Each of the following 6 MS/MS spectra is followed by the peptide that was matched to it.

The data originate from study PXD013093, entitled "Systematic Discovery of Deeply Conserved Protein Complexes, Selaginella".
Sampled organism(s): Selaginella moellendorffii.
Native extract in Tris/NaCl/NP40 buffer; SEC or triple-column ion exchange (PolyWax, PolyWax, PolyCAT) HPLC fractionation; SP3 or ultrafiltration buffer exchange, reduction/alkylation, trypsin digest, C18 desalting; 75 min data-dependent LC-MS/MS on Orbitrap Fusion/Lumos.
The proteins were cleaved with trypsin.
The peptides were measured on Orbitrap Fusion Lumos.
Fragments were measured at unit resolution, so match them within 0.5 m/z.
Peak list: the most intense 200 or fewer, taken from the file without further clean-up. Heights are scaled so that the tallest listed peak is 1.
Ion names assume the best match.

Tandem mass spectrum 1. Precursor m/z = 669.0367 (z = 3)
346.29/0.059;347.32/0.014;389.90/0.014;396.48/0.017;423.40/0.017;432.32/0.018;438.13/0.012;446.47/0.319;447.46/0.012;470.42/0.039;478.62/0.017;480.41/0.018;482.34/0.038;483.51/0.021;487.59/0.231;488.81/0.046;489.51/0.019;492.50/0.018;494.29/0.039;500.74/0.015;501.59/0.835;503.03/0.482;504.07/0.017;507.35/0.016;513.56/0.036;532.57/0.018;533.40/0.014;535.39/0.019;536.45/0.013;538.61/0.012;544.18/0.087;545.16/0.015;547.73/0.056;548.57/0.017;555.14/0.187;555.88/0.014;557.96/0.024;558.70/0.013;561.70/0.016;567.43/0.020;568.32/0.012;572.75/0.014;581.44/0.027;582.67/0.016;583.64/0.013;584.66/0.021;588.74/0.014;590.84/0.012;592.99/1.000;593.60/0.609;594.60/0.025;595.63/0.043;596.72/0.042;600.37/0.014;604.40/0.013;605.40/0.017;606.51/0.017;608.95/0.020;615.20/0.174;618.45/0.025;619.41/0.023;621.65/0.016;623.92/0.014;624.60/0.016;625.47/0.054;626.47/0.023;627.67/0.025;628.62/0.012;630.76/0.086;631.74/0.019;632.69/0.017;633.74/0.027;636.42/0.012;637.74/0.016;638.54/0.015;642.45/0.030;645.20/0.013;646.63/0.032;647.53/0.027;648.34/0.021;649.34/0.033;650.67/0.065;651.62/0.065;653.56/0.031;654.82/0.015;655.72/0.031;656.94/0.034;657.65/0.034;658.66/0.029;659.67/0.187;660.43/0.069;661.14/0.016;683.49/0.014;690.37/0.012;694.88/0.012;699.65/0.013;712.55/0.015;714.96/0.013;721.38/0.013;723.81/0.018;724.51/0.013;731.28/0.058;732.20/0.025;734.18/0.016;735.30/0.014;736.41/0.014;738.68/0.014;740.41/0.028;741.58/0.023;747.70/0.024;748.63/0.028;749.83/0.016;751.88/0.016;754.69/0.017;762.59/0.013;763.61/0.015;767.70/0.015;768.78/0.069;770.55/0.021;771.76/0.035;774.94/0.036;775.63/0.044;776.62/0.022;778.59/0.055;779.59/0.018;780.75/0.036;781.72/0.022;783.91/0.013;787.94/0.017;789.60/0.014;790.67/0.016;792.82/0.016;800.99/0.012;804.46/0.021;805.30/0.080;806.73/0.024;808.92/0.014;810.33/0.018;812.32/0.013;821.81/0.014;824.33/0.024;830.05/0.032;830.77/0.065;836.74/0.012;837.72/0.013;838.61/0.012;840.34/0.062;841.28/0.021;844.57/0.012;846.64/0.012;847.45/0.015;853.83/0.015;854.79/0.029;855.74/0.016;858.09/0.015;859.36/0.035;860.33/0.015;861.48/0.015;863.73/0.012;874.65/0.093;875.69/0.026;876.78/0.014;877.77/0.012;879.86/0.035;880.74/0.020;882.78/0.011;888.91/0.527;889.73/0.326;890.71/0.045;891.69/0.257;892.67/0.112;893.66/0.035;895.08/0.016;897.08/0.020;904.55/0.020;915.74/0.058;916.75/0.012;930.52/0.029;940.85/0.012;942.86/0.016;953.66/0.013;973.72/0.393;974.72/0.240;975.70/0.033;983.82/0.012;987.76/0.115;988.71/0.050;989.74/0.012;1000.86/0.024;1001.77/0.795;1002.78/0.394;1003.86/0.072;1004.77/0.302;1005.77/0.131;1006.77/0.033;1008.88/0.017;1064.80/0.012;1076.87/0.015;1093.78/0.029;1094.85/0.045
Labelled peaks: 446.47 is y4+; 775.63 is y7+; 1001.77 is y9+; 501.59 is y9++; 470.42 is b4+; 778.59 is b7+; 891.69 is b8+; 1004.77 is b9+; 503.03 is b9++; 874.65 is b8-NH3+; 987.76 is b9-NH3+; 447.46 is y4+ iso1; 776.62 is y7+ iso1; 779.59 is b7+ iso1; 875.69 is b8-NH3+ iso1; 892.67 is b8+ iso1; 988.71 is b9-NH3+ iso1; 1002.78 is y9+ iso1; 1005.77 is b9+ iso1
Leading candidate: LQNNPPNLIPEESLVVTK
Probability: 0.99
Also possible: none close
Calculated monoisotopic mass: 2004.0892 Da
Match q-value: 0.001
Measured neutral mass: 2004.088 Da

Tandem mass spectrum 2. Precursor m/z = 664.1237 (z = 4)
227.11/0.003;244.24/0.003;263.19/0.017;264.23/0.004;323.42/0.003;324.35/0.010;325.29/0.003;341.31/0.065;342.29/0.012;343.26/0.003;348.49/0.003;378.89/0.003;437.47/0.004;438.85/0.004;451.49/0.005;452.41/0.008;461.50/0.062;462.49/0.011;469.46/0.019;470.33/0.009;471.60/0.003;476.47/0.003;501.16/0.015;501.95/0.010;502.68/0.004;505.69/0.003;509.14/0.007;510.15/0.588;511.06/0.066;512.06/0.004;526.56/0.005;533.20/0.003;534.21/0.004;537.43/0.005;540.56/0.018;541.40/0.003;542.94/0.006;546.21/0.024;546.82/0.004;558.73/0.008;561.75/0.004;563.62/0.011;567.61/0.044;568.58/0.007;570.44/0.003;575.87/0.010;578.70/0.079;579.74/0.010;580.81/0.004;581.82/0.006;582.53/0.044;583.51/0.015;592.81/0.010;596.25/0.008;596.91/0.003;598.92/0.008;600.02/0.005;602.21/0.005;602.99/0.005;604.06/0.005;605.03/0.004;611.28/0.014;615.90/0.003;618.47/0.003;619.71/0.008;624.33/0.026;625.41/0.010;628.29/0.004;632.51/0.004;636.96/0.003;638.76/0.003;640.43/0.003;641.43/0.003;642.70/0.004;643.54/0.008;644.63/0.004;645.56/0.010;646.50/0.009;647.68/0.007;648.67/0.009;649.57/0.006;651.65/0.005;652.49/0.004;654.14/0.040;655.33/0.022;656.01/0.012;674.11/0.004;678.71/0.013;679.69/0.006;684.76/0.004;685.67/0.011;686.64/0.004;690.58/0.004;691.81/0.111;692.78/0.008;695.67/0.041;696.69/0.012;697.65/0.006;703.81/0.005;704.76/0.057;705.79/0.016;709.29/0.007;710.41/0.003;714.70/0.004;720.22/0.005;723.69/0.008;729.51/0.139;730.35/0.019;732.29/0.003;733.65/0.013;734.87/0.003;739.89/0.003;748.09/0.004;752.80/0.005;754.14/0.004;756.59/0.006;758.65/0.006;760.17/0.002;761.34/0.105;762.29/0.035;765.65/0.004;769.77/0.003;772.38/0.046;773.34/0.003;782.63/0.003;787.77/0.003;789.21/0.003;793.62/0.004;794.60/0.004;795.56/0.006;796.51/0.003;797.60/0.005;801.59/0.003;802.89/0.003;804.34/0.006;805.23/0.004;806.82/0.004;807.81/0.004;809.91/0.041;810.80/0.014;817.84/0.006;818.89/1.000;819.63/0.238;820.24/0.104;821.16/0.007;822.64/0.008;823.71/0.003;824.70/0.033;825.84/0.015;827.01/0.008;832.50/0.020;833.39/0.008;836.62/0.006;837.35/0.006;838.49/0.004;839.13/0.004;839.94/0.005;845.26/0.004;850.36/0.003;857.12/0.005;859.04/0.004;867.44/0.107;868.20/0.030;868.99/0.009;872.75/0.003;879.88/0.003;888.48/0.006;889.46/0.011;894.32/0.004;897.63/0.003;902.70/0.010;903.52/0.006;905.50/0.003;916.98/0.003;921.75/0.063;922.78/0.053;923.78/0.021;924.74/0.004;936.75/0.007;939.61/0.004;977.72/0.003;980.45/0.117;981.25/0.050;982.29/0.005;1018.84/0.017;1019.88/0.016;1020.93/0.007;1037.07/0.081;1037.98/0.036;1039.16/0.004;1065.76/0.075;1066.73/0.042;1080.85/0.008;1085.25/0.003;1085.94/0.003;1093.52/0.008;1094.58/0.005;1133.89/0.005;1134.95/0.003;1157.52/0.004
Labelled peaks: 341.31 is y3+; 582.53 is y5+; 824.70 is y7+; 921.75 is y8+; 461.50 is y8++; 510.15 is y9++; 567.61 is y10++; 1065.76 is y19++; 704.76 is b13++; 761.34 is b14++; 818.89 is b15++; 867.44 is b16++; 980.45 is b18++; 691.81 is b19+++; 729.51 is b20+++; 583.51 is y5+ iso1; 825.84 is y7+ iso1
Leading candidate: AVQKPIYNHVSGLLDPPELIQPPK
Probability: 0.90
Also possible: none close
Calculated monoisotopic mass: 2652.4639 Da
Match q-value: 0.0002
Measured neutral mass: 2652.466 Da

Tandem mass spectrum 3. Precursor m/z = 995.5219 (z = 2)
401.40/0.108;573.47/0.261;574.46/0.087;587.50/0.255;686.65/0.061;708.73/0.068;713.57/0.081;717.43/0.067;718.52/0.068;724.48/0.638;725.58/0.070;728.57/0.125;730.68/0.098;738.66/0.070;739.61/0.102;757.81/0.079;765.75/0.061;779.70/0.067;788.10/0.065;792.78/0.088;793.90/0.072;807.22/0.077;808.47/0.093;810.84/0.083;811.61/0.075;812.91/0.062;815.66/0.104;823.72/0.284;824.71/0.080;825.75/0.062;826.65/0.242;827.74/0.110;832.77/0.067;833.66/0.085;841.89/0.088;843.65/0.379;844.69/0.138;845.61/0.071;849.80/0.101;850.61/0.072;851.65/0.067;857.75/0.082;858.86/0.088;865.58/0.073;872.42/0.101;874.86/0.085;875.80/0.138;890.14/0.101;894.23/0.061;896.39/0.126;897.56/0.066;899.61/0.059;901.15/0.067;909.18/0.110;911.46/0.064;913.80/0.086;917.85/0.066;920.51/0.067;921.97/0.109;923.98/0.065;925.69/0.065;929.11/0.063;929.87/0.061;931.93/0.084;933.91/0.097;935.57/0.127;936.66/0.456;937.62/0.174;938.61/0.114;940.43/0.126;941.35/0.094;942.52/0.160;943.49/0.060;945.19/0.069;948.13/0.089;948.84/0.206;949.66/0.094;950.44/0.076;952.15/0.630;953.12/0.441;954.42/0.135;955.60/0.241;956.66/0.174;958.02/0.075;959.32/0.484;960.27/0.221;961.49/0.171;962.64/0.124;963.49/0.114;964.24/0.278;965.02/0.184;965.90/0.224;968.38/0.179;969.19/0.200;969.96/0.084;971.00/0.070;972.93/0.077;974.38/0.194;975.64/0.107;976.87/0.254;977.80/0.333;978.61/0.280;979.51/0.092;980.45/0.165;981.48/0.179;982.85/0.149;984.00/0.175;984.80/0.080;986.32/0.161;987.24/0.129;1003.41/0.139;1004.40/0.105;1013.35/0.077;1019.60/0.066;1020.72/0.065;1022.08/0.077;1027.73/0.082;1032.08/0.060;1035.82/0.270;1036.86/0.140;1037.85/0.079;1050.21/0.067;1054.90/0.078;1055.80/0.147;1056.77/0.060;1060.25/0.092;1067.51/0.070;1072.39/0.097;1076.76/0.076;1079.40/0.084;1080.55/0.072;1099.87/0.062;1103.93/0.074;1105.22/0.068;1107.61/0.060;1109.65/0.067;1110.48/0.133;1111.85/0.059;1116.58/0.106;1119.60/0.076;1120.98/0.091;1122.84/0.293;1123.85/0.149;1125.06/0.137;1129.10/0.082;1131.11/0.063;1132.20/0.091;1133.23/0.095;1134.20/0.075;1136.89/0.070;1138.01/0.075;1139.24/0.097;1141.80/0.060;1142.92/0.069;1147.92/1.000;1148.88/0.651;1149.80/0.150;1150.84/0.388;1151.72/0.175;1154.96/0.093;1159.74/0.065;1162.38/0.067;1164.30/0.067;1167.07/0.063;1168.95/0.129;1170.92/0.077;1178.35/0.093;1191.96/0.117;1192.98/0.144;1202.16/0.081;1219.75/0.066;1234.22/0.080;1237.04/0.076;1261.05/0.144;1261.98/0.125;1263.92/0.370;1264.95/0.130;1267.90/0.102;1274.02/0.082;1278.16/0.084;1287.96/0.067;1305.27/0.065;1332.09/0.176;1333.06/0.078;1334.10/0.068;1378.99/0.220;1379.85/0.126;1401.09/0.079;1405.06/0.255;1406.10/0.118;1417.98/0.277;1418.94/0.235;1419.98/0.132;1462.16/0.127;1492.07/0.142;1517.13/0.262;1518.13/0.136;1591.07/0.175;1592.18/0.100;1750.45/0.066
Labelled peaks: 573.47 is y5+; 686.65 is y6+; 849.80 is y7+; 936.66 is y8+; 1147.92 is y10+; 1261.05 is y11+; 1332.09 is y12+; 1517.13 is y14+; 843.65 is b8+; 1054.90 is b10+; 1141.80 is b11+; 1417.98 is b13+; 713.57 is b7-NH3+; 826.65 is b8-NH3+; 1287.96 is b12-NH3+; 815.66 is a8+; 730.68 is b7+ or y13++; 574.46 is y5+ iso1; 827.74 is b8-NH3+ iso1; 844.69 is b8+ iso1; 937.62 is y8+ iso1; 1148.88 is y10+ iso1; 1261.98 is y11+ iso1; 1333.06 is y12+ iso1; 1418.94 is b13+ iso1; 1518.13 is y14+ iso1
Leading candidate: NM[Oxidation]LVGQAIPNSYIPSIEK
Probability: 0.98
Also possible: none close
Calculated monoisotopic mass: 1989.0241 Da
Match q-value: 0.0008
Measured neutral mass: 1989.029 Da

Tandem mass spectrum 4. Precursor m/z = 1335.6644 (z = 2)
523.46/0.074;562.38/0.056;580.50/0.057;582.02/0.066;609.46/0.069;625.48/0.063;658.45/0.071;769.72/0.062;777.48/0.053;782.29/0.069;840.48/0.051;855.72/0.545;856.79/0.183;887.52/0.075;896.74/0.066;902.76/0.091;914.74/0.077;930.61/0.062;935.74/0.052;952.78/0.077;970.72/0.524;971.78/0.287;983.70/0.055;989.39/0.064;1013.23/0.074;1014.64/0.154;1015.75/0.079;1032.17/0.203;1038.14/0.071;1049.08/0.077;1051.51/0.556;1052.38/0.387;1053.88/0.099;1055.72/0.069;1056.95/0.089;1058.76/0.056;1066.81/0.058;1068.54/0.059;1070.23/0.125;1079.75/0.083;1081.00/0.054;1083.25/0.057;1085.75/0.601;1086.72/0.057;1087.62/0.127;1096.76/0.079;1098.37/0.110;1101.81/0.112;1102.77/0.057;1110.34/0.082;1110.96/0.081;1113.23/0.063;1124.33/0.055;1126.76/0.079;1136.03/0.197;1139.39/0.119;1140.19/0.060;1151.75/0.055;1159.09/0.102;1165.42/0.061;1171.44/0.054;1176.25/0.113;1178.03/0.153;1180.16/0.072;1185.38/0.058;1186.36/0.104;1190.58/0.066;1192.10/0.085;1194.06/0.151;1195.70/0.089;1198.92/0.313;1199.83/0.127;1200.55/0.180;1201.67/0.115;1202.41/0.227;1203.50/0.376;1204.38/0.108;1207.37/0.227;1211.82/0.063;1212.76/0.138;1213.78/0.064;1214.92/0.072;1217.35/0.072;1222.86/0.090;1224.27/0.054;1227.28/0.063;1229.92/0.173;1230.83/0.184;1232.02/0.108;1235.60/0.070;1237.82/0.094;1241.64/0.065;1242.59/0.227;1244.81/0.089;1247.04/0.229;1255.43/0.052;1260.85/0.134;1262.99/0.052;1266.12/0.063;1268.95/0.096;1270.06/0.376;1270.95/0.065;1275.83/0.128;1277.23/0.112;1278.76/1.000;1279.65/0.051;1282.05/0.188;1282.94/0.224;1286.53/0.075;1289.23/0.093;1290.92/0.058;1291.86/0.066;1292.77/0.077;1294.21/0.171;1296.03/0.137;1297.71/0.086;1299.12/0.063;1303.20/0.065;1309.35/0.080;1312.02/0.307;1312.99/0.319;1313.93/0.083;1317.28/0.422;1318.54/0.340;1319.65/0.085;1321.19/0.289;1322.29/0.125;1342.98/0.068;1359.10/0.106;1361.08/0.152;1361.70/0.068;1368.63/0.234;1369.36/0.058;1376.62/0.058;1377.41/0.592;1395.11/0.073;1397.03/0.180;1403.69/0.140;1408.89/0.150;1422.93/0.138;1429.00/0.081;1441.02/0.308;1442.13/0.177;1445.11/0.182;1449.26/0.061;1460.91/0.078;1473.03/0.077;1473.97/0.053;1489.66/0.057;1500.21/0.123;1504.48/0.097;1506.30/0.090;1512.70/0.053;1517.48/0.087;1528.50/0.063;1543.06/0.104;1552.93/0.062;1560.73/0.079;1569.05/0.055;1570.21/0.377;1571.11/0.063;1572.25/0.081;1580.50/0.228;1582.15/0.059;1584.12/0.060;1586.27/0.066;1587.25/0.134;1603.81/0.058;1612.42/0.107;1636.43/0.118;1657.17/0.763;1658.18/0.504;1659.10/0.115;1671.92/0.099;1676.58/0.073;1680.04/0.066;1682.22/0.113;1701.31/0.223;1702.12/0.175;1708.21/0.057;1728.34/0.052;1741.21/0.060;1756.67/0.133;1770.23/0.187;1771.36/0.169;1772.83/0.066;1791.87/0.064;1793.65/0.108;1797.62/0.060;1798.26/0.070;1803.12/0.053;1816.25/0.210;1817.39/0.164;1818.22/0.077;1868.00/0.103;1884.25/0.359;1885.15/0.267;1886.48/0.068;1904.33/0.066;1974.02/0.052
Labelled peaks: 609.46 is y5+; 855.72 is y7+; 970.72 is y8+; 1085.75 is y9+; 1198.92 is y10+; 1312.02 is y11+; 1441.02 is y12+; 1570.21 is y13+; 1657.17 is y14+; 1770.23 is y15+; 1884.25 is y16+; 1056.95 is y18++; 1014.64 is b9+; 1101.81 is b10+; 1230.83 is b11+; 1473.03 is b13+; 1816.25 is b16+; 952.78 is y8-H2O+; 769.72 is b7-H2O+; 1212.76 is b11-H2O+; 1569.05 is b14-NH3+; 1798.26 is b16-H2O+; 856.79 is y7+ iso1; 971.78 is y8+ iso1; 1015.75 is b9+ iso1; 1086.72 is y9+ iso1; 1102.77 is b10+ iso1; 1199.83 is y10+ iso1; 1232.02 is b11+ iso1; 1442.13 is y12+ iso1; 1473.97 is b13+ iso1; 1571.11 is y13+ iso1; 1658.18 is y14+ iso1; 1771.36 is y15+ iso1; 1817.39 is b16+ iso1; 1885.15 is y16+ iso1
Leading candidate: DKLSDVENLSEELIDDFVSAYLR
Probability: 0.99
Also possible: none close
Calculated monoisotopic mass: 2669.3072 Da
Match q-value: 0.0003
Measured neutral mass: 2669.314 Da

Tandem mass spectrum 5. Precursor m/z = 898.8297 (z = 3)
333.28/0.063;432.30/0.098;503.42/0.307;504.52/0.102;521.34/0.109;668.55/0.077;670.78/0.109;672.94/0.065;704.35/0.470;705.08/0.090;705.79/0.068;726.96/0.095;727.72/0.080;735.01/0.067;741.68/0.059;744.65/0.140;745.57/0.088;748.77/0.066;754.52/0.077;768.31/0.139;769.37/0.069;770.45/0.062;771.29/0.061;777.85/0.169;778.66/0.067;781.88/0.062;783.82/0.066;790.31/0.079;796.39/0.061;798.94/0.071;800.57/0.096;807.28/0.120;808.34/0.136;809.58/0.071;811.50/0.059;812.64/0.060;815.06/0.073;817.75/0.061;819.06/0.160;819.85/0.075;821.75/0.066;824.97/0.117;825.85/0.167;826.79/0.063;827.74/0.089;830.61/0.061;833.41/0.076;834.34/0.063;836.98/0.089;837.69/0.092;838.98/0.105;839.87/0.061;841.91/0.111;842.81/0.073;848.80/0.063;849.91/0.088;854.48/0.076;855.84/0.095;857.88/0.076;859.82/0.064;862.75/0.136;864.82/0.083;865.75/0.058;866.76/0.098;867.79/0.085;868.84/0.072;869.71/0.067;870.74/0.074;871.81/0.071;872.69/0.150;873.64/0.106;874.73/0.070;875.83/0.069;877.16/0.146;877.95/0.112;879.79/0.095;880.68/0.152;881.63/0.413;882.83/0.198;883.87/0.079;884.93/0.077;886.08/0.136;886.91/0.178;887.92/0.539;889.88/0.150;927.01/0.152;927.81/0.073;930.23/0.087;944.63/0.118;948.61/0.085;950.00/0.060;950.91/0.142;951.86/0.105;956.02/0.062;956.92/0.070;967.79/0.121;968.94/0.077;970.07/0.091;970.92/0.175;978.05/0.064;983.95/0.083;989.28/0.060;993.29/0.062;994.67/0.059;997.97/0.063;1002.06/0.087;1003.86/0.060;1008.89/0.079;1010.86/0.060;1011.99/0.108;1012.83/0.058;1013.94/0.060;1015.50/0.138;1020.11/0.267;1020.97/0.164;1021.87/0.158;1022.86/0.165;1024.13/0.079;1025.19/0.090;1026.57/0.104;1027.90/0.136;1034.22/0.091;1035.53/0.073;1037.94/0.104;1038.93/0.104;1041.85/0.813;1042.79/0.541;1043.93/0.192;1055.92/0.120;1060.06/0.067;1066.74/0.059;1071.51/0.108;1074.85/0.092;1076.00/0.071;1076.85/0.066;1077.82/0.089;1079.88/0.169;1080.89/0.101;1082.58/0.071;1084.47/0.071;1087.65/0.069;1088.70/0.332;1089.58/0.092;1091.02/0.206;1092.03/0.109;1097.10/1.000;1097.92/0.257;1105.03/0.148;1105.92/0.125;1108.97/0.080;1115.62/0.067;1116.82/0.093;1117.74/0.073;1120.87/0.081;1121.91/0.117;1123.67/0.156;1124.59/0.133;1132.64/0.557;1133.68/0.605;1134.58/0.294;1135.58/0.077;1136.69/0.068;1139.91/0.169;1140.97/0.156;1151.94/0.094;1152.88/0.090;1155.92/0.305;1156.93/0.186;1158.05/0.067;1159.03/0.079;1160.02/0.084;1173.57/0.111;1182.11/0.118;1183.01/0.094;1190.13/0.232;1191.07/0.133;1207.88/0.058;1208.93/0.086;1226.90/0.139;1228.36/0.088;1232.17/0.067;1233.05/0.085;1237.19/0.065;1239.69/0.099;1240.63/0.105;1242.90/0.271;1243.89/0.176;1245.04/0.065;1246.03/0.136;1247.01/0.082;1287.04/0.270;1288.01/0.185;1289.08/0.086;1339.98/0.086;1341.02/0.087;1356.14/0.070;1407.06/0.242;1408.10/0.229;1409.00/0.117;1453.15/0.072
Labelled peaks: 744.65 is y8+; 1041.85 is y11+; 1155.92 is y12+; 1242.90 is y13+; 1097.10 is y22++; 1182.11 is y24++; 1246.03 is y25++; 333.28 is b3+; 503.42 is b5+; 800.57 is b8+; 1226.90 is b12+; 1339.98 is b13+; 670.78 is b13++; 1453.15 is b14+; 1011.99 is b20++; 1105.03 is b22++; 1190.13 is b24++; 504.52 is b5+ iso1; 745.57 is y8+ iso1; 1156.93 is y12+ iso1; 1243.89 is y13+ iso1; 1341.02 is b13+ iso1
Leading candidate: GFQVAPAELEALLISNPSIADAAVVAK
Probability: 0.90
Also possible: none close
Calculated monoisotopic mass: 2693.4640 Da
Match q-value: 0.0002
Measured neutral mass: 2693.467 Da

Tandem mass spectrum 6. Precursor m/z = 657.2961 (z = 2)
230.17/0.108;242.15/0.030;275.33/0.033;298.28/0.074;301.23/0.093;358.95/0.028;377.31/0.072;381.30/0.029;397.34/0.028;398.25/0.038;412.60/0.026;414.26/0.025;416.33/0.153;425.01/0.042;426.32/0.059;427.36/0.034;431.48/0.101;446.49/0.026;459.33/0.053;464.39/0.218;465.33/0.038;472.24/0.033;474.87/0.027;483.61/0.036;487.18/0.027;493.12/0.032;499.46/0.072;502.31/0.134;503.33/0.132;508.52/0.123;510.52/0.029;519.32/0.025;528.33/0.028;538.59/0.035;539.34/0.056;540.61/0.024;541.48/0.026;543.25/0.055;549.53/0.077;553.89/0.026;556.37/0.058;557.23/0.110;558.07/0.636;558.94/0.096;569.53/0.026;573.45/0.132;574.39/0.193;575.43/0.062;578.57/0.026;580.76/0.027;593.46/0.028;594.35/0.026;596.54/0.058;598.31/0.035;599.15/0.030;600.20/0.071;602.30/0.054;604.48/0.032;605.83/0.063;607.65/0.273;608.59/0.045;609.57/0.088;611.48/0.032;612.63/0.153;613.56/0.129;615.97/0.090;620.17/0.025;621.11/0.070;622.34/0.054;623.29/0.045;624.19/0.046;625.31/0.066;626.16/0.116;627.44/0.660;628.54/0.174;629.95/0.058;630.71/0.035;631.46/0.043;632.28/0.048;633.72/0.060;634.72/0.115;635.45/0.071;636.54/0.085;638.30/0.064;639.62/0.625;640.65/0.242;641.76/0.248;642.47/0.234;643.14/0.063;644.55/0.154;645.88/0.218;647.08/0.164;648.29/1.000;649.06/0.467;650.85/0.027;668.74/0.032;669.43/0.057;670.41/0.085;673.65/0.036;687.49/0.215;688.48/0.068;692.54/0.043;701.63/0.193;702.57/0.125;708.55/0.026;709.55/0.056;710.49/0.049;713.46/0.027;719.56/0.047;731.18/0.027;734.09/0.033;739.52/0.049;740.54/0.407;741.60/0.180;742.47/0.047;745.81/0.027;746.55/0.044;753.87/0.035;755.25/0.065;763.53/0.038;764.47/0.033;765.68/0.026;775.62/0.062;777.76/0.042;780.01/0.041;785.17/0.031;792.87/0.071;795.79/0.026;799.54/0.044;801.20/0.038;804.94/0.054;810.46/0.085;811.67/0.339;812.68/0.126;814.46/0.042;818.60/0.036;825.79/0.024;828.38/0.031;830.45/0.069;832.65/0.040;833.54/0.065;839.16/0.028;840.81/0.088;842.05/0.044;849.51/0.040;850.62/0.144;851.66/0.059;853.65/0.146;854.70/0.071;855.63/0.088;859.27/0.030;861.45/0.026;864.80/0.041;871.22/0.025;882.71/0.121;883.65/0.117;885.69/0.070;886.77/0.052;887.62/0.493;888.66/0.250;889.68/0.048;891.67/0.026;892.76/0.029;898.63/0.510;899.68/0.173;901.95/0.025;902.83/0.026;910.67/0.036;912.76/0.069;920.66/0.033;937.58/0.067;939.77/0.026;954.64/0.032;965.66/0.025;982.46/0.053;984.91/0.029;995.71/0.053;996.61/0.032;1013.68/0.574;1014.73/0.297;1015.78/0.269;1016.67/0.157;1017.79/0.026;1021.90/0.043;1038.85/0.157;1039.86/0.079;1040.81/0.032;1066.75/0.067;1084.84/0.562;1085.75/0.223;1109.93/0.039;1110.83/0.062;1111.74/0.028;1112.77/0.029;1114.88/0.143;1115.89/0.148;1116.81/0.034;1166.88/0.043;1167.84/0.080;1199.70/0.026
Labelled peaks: 377.31 is y3+; 464.39 is y4+; 627.44 is y5+; 740.54 is y6+; 811.67 is y7+; 898.63 is y8+; 1013.68 is y9+; 1084.84 is y10+; 1199.70 is y11+; 230.17 is b2+; 301.23 is b3+; 416.33 is b4+; 503.33 is b5+; 574.39 is b6+; 687.49 is b7+; 850.62 is b8+; 937.58 is b9+; 398.25 is b4-H2O+; 556.37 is b6-H2O+; 669.43 is b7-H2O+; 670.41 is b7-NH3+; 833.54 is b8-NH3+; 648.29 is precursor-H2O++; 465.33 is y4+ iso1; 575.43 is b6+ iso1; 628.54 is y5+ iso1; 688.48 is b7+ iso1; 741.60 is y6+ iso1; 812.68 is y7+ iso1; 851.66 is b8+ iso1; 899.68 is y8+ iso1; 1014.73 is y9+ iso1; 1085.75 is y10+ iso1
Leading candidate: NDADSAIYSTEK
Probability: 0.99
Also possible: none close
Calculated monoisotopic mass: 1312.5783 Da
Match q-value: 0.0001
Measured neutral mass: 1312.578 Da